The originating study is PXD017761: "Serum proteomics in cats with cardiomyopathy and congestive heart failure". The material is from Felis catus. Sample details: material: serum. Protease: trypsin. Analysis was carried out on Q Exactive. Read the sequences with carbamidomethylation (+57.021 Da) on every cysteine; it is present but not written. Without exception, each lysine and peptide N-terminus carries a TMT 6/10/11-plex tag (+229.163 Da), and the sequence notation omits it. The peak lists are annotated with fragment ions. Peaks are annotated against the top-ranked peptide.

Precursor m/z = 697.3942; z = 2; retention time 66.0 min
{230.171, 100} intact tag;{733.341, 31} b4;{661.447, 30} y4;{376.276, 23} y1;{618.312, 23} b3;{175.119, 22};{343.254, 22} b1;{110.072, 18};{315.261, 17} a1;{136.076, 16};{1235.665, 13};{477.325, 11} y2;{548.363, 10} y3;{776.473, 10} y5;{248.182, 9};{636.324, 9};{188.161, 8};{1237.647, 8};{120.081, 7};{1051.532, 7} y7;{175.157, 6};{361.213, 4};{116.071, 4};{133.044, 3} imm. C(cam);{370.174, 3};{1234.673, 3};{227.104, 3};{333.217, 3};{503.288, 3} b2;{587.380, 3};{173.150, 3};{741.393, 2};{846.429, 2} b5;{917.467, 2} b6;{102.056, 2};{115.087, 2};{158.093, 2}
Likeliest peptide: ICDN(deam)LATK (confidence 0.99)
Molecular formula: C54[13C]8H106N12[15N]2O19S
Calculated mass: 1392.7688 Da
Precursor error: +3.6 ppm
Bond coverage: 7 of 7
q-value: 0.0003
Taxon: Felis catus
Measured neutral mass: 1392.774 Da